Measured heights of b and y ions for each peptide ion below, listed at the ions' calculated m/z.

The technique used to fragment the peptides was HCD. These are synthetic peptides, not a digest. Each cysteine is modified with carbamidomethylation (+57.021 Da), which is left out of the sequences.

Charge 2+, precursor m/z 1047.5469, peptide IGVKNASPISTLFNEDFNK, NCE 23
"670.388","1000" [b7]
"1424.706","968" [y12]
"912.960","608" [y16++]
"1511.738","586" [y13]
"583.356","536" [b6]
"1696.818","489" [y15]
"1026.489","314" [y8]
"880.525","281" [b9]
"1214.569","277" [y10]
"1582.775","275" [y14]
"408.224","272" [y3]
"766.337","269" [y6]
"1686.870","267" [b16]
"512.319","240" [b5]
"991.005","207" [y18++]
"1328.757","186" [b13]
"523.251","184" [y4]
"398.276","183" [b4]
"962.494","171" [y17++]
"1127.537","165" [y9]
"974.494","158" [b18++]
"261.156","145" [y2]
"1181.689","131" [b12]
"1571.843","106" [b15]
"652.294","99" [y5]
"1068.605","99" [b11]
"270.181","88" [b3]
"967.557","88" [b10]
"1833.938","55" [b17]

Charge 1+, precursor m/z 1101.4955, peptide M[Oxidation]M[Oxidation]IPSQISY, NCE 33
"295.078","1000" [b2]
"408.162","784" [b3]
"694.341","673" [y6]
"720.305","171" [b6]
"833.390","132" [b7]
"807.425","119" [y7]
"269.113","67" [y2]
"510.256","49" [y4]
"505.215","29" [b4]
"592.247","22" [b5]

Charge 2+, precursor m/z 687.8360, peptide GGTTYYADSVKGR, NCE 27
"895.463","1000" [y8]
"732.400","627" [y7]
"1058.526","449" [y9]
"661.363","275" [y6]
"546.336","244" [y5]
"529.767","228" [y9++]
"580.291","217" [y10++]
"630.815","148" [y11++]
"232.140","127" [y2]
"360.235","105" [y3]
"1159.574","96" [y10]
"448.235","82" [y8++]
"480.209","81" [b5]
"216.098","76" [b3]
"659.325","73" [y12++]
"317.146","56" [b4]
"459.304","35" [y4]
"175.119","32" [y1]
"366.704","22" [y7++]
"643.272","21" [b6]
"829.336","21" [b8]

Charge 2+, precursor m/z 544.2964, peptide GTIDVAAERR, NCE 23
"351.206","1000" [y6++]
"331.220","491" [y2]
"175.119","156" [y1]
"757.373","114" [b8]
"913.474","102" [b9]
"602.337","74" [y5]
"387.187","66" [b4]
"486.256","60" [b5]
"408.720","41" [y7++]
"557.293","37" [b6]
"816.432","31" [y7]
"531.300","30" [y4]
"301.672","15" [y5++]
"159.076","11" [b2]

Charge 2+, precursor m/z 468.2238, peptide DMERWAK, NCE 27
"410.710","1000" [y6++]
"789.335","736" [b6]
"689.373","510" [y5]
"147.113","493" [y1]
"718.298","218" [b5]
"560.330","194" [y4]
"532.218","191" [b4]
"247.075","148" [b2]
"218.150","137" [y2]
"345.190","70" [y5++]
"404.229","69" [y3]
"376.117","37" [b3]
"280.669","30" [y4++]
"395.171","25" [b6++]
"820.413","25" [y6]
"359.652","23" [b5++]

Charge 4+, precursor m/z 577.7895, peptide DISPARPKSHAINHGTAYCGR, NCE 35
"694.013","1000" [y19+++]
"665.003","526" [y18+++]
"784.341","445" [y7]
"229.118","396" [b2]
"175.119","293" [y1]
"626.271","220" [y5]
"461.203","218" [y8++]
"727.319","185" [y6]
"518.225","104" [y9++]
"921.400","100" [y8]
"1035.443","100" [y9]
"392.171","84" [y3]
"610.285","83" [y11++]
"316.150","78" [b3]
"640.341","59" [b6]
"232.140","56" [y2]
"574.767","54" [y10++]
"632.652","41" [y17+++]
"722.331","39" [y13++]
"556.939","35" [y15+++]
"834.905","27" [y15++]
"585.308","21" [b17+++]
"452.879","20" [y12+++]
"1160.617","20" [b11]
"278.121","18" [y4++]
"561.629","16" [b16+++]

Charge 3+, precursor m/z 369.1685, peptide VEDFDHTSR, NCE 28
"439.194","1000" [y7++]
"500.258","894" [y4]
"503.715","871" [y8++]
"363.199","856" [y3]
"615.284","716" [y5]
"381.680","690" [y6++]
"250.632","635" [y4++]
"308.146","431" [y5++]
"262.151","288" [y2]
"762.353","269" [y6]
"175.119","204" [y1]
"229.118","203" [b2]
"877.380","83" [y7]

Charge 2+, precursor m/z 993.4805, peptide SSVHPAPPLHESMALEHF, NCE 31
"411.199","1000" [b4]
"1407.673","634" [y12]
"303.145","595" [y2]
"1575.762","563" [y14]
"579.289","417" [b6]
"704.340","328" [y12++]
"721.348","224" [b14++]
"1683.816","149" [b16]
"842.412","148" [b16++]
"508.251","116" [b5]
"834.381","104" [y7]
"432.188","100" [y3]
"1100.483","98" [y9]
"1478.710","90" [y13]
"620.309","89" [b12++]
"963.424","85" [y8]
"1310.620","81" [y11]
"788.385","78" [y14++]
"777.890","75" [b15++]
"910.941","71" [b17++]
"1554.773","65" [b15]
"856.914","64" [y15++]
"545.272","60" [y4]
"886.478","59" [b9]
"1441.689","58" [b14]
"616.309","51" [y5]
"685.830","47" [b13++]
"1023.537","45" [b10]
"576.793","44" [b11++]
"1152.580","39" [b11]
"747.349","35" [y6]
"1213.567","32" [y10]
"1370.652","30" [b13]
"676.341","23" [b7]
"655.814","21" [y11++]
"739.858","20" [y13++]
"512.272","16" [b10++]
"1239.612","11" [b12]
"906.448","11" [y16++]

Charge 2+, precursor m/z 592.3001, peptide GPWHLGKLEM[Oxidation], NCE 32
"166.053","1000" [y1]
"593.296","964" [y5]
"843.439","893" [y7]
"706.380","850" [y6]
"591.304","687" [b5]
"155.081","681" [b2]
"422.223","524" [y7++]
"478.220","393" [b4]
"509.777","279" [b9++]
"341.161","255" [b3]
"889.504","235" [b8]
"1018.547","224" [b9]
"1029.519","214" [y8]
"295.096","208" [y2]
"776.420","186" [b7]
"648.325","177" [b6]
"563.789","166" [y9++]
"408.180","165" [y3]
"445.256","138" [b8++]
"515.263","133" [y8++]
"536.275","131" [y4]
"388.714","91" [b7++]
"296.156","69" [b5++]
"297.152","46" [y5++]